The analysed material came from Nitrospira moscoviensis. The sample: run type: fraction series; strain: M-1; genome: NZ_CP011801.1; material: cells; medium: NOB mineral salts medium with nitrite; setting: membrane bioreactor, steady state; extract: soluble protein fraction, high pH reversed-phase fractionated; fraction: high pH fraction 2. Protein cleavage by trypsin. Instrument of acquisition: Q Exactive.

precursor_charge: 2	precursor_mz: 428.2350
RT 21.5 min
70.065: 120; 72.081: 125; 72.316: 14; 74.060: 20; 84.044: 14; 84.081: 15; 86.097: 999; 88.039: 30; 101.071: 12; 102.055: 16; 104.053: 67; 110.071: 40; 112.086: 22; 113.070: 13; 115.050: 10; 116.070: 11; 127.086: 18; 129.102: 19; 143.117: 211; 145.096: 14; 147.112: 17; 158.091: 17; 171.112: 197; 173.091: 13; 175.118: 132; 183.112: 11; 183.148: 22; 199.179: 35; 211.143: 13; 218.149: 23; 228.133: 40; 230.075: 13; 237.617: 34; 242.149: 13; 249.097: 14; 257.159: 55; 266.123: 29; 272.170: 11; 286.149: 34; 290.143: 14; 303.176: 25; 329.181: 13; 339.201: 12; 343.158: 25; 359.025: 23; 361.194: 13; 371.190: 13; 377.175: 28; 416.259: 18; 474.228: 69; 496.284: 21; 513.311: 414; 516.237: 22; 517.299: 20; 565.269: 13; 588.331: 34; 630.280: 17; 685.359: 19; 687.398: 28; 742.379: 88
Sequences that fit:
- LGGDPIQR | very strong
PTMs: none | Precursor mass error: -6.5 ppm | Matched intensity: 75% | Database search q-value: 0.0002 | Protein: inorganic diphosphatase (ppa, A0A0K2GBL8) | Protein positions: 4-11 | Species: Nitrospira moscoviensis | Observed mass: 854.455 Da | Residues the ladder does not order: none
Matched peaks:
70.07	imm(P)
84.04	imm(Q-NH3)
86.10	imm(L/I)
88.04	imm(D)
101.07	imm(Q)
112.09	imm(R-NH3)
115.05	internal-GG
143.12	a2+
158.09	y1-NH3+
171.11	b2+
175.12	y1+
183.15	internal-PI-CO
211.14	internal-PI
228.13	b3+
230.08	internal-GGD
242.15	internal-IQ
257.16	y4++
286.15	y2-NH3+
303.18	y2+
339.20	internal-PIQ
343.16	b4+
416.26	y3+
496.28	y4-NH3+
513.31	y4+
685.36	y6+
742.38	y7+